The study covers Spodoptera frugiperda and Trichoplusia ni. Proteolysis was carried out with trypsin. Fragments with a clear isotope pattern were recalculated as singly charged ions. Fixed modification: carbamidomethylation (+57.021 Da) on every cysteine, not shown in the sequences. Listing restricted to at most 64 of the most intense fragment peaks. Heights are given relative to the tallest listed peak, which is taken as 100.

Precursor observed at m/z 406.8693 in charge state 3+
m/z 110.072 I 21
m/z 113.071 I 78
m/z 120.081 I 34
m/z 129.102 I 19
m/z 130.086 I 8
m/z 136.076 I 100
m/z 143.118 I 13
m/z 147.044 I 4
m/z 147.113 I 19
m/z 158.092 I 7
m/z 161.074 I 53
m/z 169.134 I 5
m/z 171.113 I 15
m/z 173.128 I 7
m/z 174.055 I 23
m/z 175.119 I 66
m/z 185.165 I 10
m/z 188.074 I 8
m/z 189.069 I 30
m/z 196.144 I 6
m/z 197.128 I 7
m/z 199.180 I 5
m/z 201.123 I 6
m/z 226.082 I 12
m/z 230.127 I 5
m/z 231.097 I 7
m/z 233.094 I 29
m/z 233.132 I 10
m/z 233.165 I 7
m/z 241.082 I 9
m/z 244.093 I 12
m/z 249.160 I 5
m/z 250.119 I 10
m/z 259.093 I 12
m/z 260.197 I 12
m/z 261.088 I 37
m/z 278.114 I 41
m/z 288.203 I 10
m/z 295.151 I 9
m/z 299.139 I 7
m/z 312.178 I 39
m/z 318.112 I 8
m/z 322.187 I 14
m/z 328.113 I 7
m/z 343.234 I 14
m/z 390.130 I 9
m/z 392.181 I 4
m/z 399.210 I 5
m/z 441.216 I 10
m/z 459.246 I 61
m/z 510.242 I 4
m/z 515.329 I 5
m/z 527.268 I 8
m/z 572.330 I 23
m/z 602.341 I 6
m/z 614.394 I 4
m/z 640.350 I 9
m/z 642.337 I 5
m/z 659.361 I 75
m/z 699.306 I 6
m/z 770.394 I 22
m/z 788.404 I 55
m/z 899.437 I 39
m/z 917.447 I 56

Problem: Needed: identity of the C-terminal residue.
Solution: R, that is, arginine.

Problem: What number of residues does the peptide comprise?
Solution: Length: 10 residues.

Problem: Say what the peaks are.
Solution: {"y1 +R": 175.119, "y2 +H": 312.178, "y3 +F": 459.246, "y3^2+": 230.127, "y4 +L": 572.330, "y5 +S": 659.361, "y6 +E": 788.404, "y7 +E": 917.447, "b2 +LG": 171.113, "y1-17": 158.092, "y2-17": 295.151, "y5-17": 642.337, "y6-18": 770.394, "y7-18": 899.437, "a2": 143.118, "internal-GM-28": 161.074, "internal-SL-28": 173.128, "internal-GM": 189.069, "internal-SL": 201.123, "internal-EE-28": 231.097, "internal-ME-28": 233.094, "internal-EE-18": 241.082, "internal-EE": 259.093, "internal-ME": 261.088, "internal-GME": 318.112, "internal-MEE": 390.130, "imm. H": 110.072, "imm. F": 120.081}

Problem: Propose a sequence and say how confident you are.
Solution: LGMEESLFHR, probability 99%

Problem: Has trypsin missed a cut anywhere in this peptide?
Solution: The peptide contains none.

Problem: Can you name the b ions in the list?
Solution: b2.